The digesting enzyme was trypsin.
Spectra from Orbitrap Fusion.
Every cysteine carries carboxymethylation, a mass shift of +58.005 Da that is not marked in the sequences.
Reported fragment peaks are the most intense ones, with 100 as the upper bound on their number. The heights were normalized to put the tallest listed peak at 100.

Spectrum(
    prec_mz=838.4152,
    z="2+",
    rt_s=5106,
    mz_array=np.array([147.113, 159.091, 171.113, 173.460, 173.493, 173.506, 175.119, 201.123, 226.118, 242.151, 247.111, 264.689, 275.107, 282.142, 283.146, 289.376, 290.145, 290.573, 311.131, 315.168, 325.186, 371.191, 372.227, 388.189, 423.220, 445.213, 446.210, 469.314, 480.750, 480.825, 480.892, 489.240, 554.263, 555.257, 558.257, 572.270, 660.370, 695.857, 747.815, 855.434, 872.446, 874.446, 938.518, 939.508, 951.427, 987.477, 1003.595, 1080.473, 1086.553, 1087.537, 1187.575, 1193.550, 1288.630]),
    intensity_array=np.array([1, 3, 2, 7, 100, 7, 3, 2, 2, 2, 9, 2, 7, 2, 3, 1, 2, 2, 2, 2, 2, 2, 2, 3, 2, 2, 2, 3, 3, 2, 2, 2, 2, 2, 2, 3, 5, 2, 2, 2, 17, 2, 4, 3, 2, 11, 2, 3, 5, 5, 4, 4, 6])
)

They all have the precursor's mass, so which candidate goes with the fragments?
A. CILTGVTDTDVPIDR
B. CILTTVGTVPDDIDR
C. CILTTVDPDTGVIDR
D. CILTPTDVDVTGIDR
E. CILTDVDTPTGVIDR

CILTTVDPDTGVIDR, option C. Count the b and y ions that match: 7 for A, 9 for B, 11 for C, 9 for D and 8 for E.

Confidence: almost certain
Explained peaks: 175.12 = y1 | 247.11 = a2 | 275.11 = b2 | 290.15 = y2 | 388.19 = b3 | 489.24 = b4 | 572.27 = b5-H2O | 660.37 = y6 | 855.43 = y8-NH3 | 872.45 = y8 | 987.48 = y9 | 1086.55 = y10 | 1187.58 = y11 | 1288.63 = y12